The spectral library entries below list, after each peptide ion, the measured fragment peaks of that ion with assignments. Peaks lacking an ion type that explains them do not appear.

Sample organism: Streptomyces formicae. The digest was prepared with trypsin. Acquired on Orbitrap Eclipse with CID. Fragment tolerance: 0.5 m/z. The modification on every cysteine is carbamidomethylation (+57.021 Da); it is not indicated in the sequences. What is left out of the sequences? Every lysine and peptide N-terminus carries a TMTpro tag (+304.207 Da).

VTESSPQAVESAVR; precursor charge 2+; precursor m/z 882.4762
-----
376.3 [99] a1
404.3 [274] b1
432.2 [156] y4
505.3 [81] b2
561.2 [77] y5
634.3 [175] b3
660.4 [66] y6
721.4 [122] b4
731.4 [64] y7
780.5 [38] a5
790.4 [109] b5-H2O
808.4 [260] b5
873.4 [196] precursor-H2O^2+
938.5 [22] y9-H2O
956.5 [361] y9
1033.5 [84] b7
1043.6 [162] y10
1104.6 [94] b8
1130.5 [415] y11
1203.7 [144] b9
1259.6 [163] y12
1260.6 [52] y12 13C
1332.7 [330] b10
1333.6 [27] b10 13C
1360.7 [1000] y13
1361.6 [195] y13 13C
1490.7 [39] b12
1589.8 [151] b13
1590.8 [57] b13 13C
-----
Estimated confidence: very high, 99%

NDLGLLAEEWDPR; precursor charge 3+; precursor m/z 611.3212
-----
272.1 [936] y2
387.2 [531] y3
388.2 [96] y3 13C
409.2 [294] b5^2+
451.8 [71] y7^2+
465.8 [966] b6^2+
501.3 [1000] b7^2+
508.2 [183] y8^2+
565.9 [491] b8^2+
573.3 [608] y4
574.3 [88] y4 13C
593.3 [52] y10^2+
630.3 [601] b9^2+
647.3 [99] b3
702.3 [364] y5
703.3 [113] y5 13C
704.3 [264] b4
705.3 [64] b4 13C
723.4 [867] b10^2+
780.9 [172] b11^2+
813.4 [37] y6-H2O
817.4 [794] b5
818.5 [241] b5 13C
829.4 [57] b12^2+
831.4 [506] y6
832.3 [163] y6 13C
902.4 [574] y7
903.4 [192] y7 13C
930.6 [382] b6
931.5 [138] b6 13C
1001.6 [204] b7
1002.5 [66] b7 13C
1015.5 [86] y8
1016.5 [34] y8 13C
1130.6 [86] b8
1131.7 [47] b8 13C
1259.6 [171] b9
1260.7 [84] b9 13C
-----
Estimated confidence: very high, 99%

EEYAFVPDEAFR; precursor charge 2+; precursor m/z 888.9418
-----
393.1 [93] y3
434.2 [196] b1
504.2 [61] y4-H2O
522.2 [709] y4
523.1 [80] y4 13C
535.2 [43] a2
563.3 [189] b2
698.3 [69] a3
726.4 [200] b3
734.3 [561] y6
797.4 [286] b4
815.5 [86] y7-H2O
833.4 [154] y7
879.9 [152] precursor-H2O^2+
944.5 [504] b5
980.5 [229] y8
1015.5 [44] a6
1043.6 [1000] b6
1044.5 [92] b6 13C
1051.6 [261] y9
1214.5 [362] y10
1215.6 [88] y10 13C
1255.6 [717] b8
1256.6 [54] b8 13C
1325.6 [53] y11-H2O
1343.6 [407] y11
1344.7 [74] y11 13C
1384.5 [65] b9
1602.8 [107] b11
-----
Estimated confidence: very high, 99%

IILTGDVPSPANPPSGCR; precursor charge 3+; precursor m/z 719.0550
-----
337.1 [160] y6^2+
418.3 [29] b1
459.3 [91] b6^2+
478.2 [117] y9^2+
508.8 [243] b7^2+
531.3 [46] b2
570.3 [1000] y11^2+
576.2 [45] y5
644.5 [142] b3
645.4 [43] b3 13C
673.3 [614] y6
674.3 [292] y6 13C
742.4 [96] b12^2+
745.5 [34] b4
787.4 [104] y7
788.3 [30] y7 13C
917.6 [239] b6
955.5 [95] y9
956.4 [52] y9 13C
1016.6 [1000] b7
1017.6 [751] b7 13C
1122.5 [35] y11-NH3
1139.5 [417] y11
1200.6 [121] b9
1201.7 [98] b9 13C
1482.8 [52] b12
-----
Estimated confidence: very high, 99%

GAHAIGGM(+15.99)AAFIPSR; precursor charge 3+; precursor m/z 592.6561
-----
321.3 [996] b4^2+
359.2 [1000] y3
360.1 [236] y3 13C
406.2 [476] b6^2+
433.3 [235] b2
434.8 [244] b7^2+
472.3 [267] y4
508.4 [660] b8^2+
543.7 [752] b9^2+
552.4 [873] b3-H2O
570.3 [480] b3
579.3 [714] b10^2+
619.4 [594] y5
653.3 [891] b11^2+
690.5 [499] y6
709.4 [515] b12^2+
761.5 [322] y7
1022.5 [530] y10
-----
Estimated confidence: very high, 99%

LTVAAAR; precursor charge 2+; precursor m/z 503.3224
-----
158.0 [103] y1-NH3
175.0 [333] y1
229.1 [202] y2-NH3
300.2 [138] y3-NH3
371.2 [73] y4-NH3
390.3 [80] a1
418.3 [446] b1
494.4 [714] precursor-H2O^2+
519.4 [125] b2
588.4 [502] y6
618.4 [387] b3
689.5 [653] b4
760.5 [836] b5
761.3 [36] b5 13C
831.5 [1000] b6
832.5 [186] b6 13C
-----
Estimated confidence: very high, 99%